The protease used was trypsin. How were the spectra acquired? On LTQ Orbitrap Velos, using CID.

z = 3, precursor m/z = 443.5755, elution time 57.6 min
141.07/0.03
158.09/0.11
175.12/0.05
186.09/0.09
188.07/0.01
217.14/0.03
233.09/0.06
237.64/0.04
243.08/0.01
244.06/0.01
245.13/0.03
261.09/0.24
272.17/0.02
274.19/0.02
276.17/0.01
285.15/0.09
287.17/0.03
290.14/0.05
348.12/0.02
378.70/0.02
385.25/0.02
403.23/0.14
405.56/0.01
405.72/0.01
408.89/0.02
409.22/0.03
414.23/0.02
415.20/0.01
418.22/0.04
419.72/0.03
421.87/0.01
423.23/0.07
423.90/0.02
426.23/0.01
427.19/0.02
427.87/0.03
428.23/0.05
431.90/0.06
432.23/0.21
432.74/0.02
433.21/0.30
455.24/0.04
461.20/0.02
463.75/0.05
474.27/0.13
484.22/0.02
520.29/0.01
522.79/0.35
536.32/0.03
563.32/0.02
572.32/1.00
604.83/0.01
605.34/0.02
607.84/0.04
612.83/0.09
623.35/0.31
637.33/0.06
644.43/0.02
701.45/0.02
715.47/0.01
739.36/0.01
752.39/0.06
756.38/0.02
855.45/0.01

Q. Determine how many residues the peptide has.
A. Peptide length = 12 residues.

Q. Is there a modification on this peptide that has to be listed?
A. No, nothing to report.

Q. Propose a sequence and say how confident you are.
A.
* NAVDKLDVALDR (99%)

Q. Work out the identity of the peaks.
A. 175.12 = y1, 290.14 = y2, 403.23 = y3, 474.27 = y4, 237.64 = y4++, 287.17 = y5++, 522.79 = y9++, 572.32 = y10++, 607.84 = y11++, 405.56 = y11+++, 186.09 = b2, 285.15 = b3, 756.38 = b7, 378.70 = b7++, 855.45 = b8, 428.23 = b8++, 463.75 = b9++, 520.29 = b10++, 563.32 = y10-H2O++, 623.35 = b6-H2O, 739.36 = b7-NH3, 419.72 = b8-NH3++, 455.24 = b9-NH3++, 158.09 = a2, 414.23 = internal AVDK